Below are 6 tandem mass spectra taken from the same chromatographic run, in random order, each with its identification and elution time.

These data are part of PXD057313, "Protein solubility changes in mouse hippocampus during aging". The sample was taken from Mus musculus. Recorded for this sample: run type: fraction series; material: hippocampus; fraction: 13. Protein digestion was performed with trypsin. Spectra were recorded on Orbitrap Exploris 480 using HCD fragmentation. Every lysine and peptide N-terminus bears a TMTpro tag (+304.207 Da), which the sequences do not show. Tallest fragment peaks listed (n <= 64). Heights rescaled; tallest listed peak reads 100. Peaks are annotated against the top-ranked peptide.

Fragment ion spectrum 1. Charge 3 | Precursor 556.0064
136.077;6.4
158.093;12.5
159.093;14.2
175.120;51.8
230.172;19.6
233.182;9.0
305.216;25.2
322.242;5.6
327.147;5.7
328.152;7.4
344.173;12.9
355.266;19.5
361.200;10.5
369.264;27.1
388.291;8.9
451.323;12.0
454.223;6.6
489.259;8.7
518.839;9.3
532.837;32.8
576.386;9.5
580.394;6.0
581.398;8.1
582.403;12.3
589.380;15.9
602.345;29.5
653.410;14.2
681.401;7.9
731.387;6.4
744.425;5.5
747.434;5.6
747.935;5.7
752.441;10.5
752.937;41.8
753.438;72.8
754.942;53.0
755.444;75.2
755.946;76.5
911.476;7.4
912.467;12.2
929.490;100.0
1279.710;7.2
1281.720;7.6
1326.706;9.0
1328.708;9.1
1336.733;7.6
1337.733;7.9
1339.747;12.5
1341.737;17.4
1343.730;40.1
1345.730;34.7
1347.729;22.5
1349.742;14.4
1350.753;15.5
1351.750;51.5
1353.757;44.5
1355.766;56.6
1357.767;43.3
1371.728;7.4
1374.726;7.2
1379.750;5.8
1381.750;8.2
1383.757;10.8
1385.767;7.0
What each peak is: 158.093 (y1-NH3) | 159.093 (imm W) | 175.120 (y1) | 305.216 (intact tag) | 328.152 (int. PTE) | 344.173 (y2-NH3) | 361.200 (y2) | 369.264 (b1²⁺) | 489.259 (y3) | 532.837 (b4²⁺) | 589.380 (b5²⁺) | 602.345 (y4) | 653.410 (b6²⁺) | 731.387 (y5) | 911.476 (y7-H2O) | 912.467 (y7-NH3) | 929.490 (y7)
Proposed sequence: KPTEIQWR
Conf.: high, 99%
Recorded at 86.2 min

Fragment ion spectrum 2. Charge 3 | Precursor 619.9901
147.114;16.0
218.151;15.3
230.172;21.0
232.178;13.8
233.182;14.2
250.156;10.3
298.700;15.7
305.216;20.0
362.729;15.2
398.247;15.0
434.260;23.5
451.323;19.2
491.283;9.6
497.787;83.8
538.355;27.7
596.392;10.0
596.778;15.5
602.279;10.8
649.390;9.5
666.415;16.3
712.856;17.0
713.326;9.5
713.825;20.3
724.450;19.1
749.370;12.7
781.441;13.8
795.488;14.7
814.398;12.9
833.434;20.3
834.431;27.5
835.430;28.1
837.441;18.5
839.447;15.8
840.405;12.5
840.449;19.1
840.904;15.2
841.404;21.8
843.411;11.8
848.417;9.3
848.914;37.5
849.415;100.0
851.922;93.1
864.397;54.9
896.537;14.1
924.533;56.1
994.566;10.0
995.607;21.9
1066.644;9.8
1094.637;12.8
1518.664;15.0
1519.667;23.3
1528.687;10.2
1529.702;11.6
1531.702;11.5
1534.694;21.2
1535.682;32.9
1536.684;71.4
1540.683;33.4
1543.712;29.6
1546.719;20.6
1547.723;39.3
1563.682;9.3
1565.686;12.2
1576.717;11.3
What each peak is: 305.216 (intact tag) | 434.260 (b1) | 451.323 (y1) | 491.283 (b2) | 497.787 (y6²⁺) | 538.355 (y2) | 596.778 (b8²⁺) | 649.390 (y3-NH3) | 666.415 (y3) | 712.856 (y10²⁺) | 749.370 (b4) | 781.441 (y4) | 864.397 (b5) | 994.566 (y6)
Proposed sequence: EGEEDGRDQSK
Conf.: high, 99%
Recorded at 17.2 min

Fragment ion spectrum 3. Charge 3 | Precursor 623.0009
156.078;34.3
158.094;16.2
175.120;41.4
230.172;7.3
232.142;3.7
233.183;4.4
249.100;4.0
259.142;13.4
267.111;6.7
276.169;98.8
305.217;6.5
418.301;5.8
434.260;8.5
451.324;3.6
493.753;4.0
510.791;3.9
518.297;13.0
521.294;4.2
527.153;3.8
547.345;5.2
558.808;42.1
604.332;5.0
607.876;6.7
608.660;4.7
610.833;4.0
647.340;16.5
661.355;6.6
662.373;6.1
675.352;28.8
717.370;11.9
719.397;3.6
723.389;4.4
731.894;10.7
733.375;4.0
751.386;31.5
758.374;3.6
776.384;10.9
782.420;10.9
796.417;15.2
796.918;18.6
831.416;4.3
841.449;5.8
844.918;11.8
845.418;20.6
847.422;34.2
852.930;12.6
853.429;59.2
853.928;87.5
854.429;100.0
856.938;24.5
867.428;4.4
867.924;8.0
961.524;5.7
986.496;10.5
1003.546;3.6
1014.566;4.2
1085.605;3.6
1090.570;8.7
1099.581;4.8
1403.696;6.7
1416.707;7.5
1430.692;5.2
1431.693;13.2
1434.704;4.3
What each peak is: 158.094 (y1-NH3) | 175.120 (y1) | 259.142 (y2-NH3) | 276.169 (y2) | 305.217 (intact tag) | 434.260 (b1) | 493.753 (y8-NH3²⁺) | 510.791 (b6²⁺) | 518.297 (y4) | 521.294 (b2) | 558.808 (y9²⁺) | 604.332 (b3-H2O) | 610.833 (b8²⁺) | 647.340 (y5) | 675.352 (b9²⁺) | 717.370 (y12²⁺) | 723.389 (a4) | 731.894 (b10²⁺) | 733.375 (b4-H2O) | 751.386 (b4) | 758.374 (y6-H2O) | 776.384 (y6) | 796.417 (b11²⁺) | 796.918 (b11²⁺ iso1) | 847.422 (y7) | 986.496 (y8-NH3) | 1003.546 (b6-NH3) | 1099.581 (y9-NH3) | 1416.707 (y12-NH3)
Proposed sequence: ESTELRAEEIETR
Conf.: high, 99%
Recorded at 63.1 min

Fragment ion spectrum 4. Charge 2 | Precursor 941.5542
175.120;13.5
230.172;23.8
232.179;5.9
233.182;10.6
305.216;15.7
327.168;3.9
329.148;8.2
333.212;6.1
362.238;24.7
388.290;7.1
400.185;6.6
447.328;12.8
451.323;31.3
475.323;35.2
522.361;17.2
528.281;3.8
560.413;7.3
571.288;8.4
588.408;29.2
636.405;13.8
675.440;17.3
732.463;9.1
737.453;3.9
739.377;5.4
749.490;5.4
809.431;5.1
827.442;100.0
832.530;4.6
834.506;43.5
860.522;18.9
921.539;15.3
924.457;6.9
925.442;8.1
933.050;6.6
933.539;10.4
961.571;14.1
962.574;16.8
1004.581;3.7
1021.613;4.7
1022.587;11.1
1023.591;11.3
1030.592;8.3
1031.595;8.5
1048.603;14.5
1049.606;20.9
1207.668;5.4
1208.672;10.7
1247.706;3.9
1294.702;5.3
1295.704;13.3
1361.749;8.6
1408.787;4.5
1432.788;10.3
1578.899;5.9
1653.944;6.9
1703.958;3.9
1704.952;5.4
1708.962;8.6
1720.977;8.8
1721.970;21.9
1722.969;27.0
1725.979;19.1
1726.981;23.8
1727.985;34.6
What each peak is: 305.216 (intact tag) | 362.238 (b1) | 400.185 (int. SPTN) | 447.328 (a2) | 451.323 (y1) | 475.323 (b2) | 522.361 (y2) | 560.413 (a3) | 588.408 (b3) | 636.405 (y3) | 675.440 (b4) | 732.463 (b5) | 737.453 (y4) | 832.530 (a6) | 834.506 (y5) | 860.522 (b6) | 921.539 (y6) | 961.571 (b7) | 962.574 (b7 iso1) | 1004.581 (y7-H2O) | 1022.587 (y7) | 1023.591 (y7 iso1) | 1030.592 (b8-H2O) | 1031.595 (b8-H2O iso1) | 1048.603 (b8) | 1207.668 (y9) | 1294.702 (y10)
Proposed sequence: GLLSGQTSPTNAK
Conf.: high, 99%
Recorded at 87.8 min

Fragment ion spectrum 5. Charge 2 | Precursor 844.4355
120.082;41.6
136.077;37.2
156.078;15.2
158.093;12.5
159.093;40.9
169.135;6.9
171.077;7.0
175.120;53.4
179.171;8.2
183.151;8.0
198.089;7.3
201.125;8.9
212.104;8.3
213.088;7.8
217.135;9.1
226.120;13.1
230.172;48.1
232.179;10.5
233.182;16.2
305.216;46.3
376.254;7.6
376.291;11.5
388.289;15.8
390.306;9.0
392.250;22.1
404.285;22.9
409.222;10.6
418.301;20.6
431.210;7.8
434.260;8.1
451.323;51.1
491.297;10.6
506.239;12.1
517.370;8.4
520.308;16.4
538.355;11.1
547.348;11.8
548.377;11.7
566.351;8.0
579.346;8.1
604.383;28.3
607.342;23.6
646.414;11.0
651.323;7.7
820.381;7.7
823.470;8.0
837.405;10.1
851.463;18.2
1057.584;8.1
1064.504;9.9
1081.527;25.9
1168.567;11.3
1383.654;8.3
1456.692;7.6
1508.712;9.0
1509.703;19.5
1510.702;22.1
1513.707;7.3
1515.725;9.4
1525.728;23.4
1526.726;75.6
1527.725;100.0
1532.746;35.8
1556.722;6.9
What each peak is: 120.082 (imm F) | 158.093 (y1-NH3) | 159.093 (imm W) | 175.120 (y1) | 305.216 (intact tag) | 392.250 (b1) | 409.222 (y3) | 431.210 (int. PFW) | 506.239 (y4-NH3) | 520.308 (b2) | 579.346 (a3) | 607.342 (b3) | 651.323 (y5) | 820.381 (y6-NH3) | 823.470 (a5) | 837.405 (y6) | 851.463 (b5) | 1064.504 (y8-NH3) | 1081.527 (y8) | 1168.567 (y9)
Proposed sequence: SQSPFWQNFSR
Conf.: high, 99%
Recorded at 90.8 min

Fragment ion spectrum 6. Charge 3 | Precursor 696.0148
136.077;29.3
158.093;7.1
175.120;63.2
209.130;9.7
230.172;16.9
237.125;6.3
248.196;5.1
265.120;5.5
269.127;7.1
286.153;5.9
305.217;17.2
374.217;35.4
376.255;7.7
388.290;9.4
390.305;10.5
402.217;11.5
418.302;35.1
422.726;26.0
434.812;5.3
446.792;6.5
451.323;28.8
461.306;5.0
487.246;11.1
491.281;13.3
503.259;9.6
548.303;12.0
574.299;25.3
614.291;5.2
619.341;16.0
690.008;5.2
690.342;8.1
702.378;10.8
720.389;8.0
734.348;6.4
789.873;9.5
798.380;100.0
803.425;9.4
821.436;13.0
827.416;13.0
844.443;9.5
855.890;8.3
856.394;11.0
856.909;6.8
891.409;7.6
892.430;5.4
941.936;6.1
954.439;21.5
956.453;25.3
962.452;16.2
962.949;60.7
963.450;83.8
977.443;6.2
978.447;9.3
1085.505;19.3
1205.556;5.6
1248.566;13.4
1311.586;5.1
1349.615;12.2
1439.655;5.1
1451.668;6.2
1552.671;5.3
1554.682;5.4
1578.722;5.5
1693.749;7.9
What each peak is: 136.077 (imm Y) | 158.093 (y1-NH3) | 175.120 (y1) | 237.125 (int. TY-CO) | 265.120 (int. TY) | 286.153 (y2-NH3) | 305.217 (intact tag) | 374.217 (y3) | 376.255 (b1) | 422.726 (y7²⁺) | 487.246 (y8²⁺) | 491.281 (b2) | 503.259 (y4) | 548.303 (b3) | 574.299 (y5) | 619.341 (b4) | 690.008 (p-H2O³⁺) | 690.342 (p-NH3³⁺) | 702.378 (b5-H2O) | 720.389 (b5) | 734.348 (y12²⁺) | 789.873 (y14-NH3²⁺) | 798.380 (y14²⁺) | 803.425 (b6-H2O) | 821.436 (b6) | 827.416 (y7-NH3) | 844.443 (y7) | 855.890 (y15²⁺) | 856.394 (y15²⁺ iso1) | 856.909 (b13²⁺) | 892.430 (b14²⁺) | 956.453 (b15²⁺) | 1085.505 (y9-NH3) | 1248.566 (y10-NH3) | 1349.615 (y11-NH3) | 1578.722 (y14-NH3) | 1693.749 (y15-NH3)
Proposed sequence: ADGATTYEENRAEAQR
Conf.: high, 99%
Recorded at 35.0 min